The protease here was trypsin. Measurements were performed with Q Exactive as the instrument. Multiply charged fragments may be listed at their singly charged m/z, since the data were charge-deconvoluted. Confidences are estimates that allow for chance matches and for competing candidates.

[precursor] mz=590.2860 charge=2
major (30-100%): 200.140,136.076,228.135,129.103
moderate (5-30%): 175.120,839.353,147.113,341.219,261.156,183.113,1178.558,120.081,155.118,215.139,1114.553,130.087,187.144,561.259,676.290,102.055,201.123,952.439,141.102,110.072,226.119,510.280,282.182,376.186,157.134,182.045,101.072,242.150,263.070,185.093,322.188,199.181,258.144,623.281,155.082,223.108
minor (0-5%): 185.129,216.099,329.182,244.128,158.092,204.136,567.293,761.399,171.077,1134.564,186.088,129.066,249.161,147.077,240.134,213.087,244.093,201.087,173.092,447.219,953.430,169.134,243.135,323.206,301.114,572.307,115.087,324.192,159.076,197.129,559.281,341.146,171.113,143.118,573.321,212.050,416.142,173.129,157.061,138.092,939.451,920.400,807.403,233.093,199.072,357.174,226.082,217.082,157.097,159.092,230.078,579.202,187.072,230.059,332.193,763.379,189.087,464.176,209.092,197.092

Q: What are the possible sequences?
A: NLIYDNADNK, 99%

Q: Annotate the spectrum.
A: 147.11 y1+ | 261.16 y2+ | 376.19 y3+ | 447.22 y4+ | 561.26 y5+ | 676.29 y6+ | 839.35 y7+ | 952.44 y8+ | 228.14 b2+ | 341.22 b3+ | 129.10 y1-H2O+ | 130.09 y1-NH3+ | 244.13 y2-NH3+ | 323.21 b3-H2O+ | 324.19 b3-NH3+ | 200.14 a2+ | 158.09 int(NA-CO) | 159.08 int(AD-CO) | 186.09 int(NA) | 187.07 int(AD) | 230.08 int(DN) | 301.11 int(DNA) | 416.14 int(DNAD) | 464.18 int(YDNA) | 136.08 imm Y

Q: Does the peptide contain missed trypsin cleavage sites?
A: None.

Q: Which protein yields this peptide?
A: Plakophilin-3 (PKP3, Q9Y446), residues 387 to 396.

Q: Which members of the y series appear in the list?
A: y1, y2, y3, y4, y5, y6, y7 and y8.